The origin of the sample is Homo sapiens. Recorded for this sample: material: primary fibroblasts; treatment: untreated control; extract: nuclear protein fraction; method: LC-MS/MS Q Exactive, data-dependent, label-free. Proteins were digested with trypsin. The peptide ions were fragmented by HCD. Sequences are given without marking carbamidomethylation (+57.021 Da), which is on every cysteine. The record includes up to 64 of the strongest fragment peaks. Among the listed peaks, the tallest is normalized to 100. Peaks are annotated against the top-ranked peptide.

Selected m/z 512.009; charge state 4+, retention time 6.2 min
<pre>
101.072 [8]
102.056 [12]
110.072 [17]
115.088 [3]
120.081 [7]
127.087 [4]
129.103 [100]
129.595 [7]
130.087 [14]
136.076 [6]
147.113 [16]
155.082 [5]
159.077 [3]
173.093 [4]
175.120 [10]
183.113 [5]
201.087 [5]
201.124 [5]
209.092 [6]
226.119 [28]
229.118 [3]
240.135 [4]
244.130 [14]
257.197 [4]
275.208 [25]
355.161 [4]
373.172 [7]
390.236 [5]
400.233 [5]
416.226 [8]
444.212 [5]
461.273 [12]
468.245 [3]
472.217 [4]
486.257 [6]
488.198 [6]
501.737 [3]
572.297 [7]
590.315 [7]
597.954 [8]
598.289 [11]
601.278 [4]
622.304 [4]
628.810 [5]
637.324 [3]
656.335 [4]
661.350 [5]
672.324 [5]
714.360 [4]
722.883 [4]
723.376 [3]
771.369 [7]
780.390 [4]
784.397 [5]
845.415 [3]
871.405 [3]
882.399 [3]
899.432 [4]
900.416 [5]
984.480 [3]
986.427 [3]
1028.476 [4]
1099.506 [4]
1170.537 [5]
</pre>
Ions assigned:
Q immonium: 101.072
E immonium: 102.056
y1-H2O: 129.103
y2-NH3++: 129.595
y1-NH3: 130.087
y1: 147.113
a2: 201.124
b2: 229.118
y2-H2O: 257.197
y2: 275.208
DKE-H2O internal: 355.161
DKE internal: 373.172
y3: 390.236
KEN(deam)A internal: 444.212
y4: 461.273
b4-H2O: 468.245
DRAE internal: 472.217
b4: 486.257
DKEN(deam) internal: 488.198
y5: 590.315
b5: 601.278
y11-NH3++: 622.304
b11++: 628.810
y6: 661.350
b6: 672.324
y13-NH3++: 714.360
y13++: 722.883
y14++: 780.390
Proposed peptide: LDKEN(deam)ALDRAEQAEADKK 50%; alternatively LDKEN(deam)AIDRAEQAEADKK 50%
Precursor neutral mass: 2044.007 Da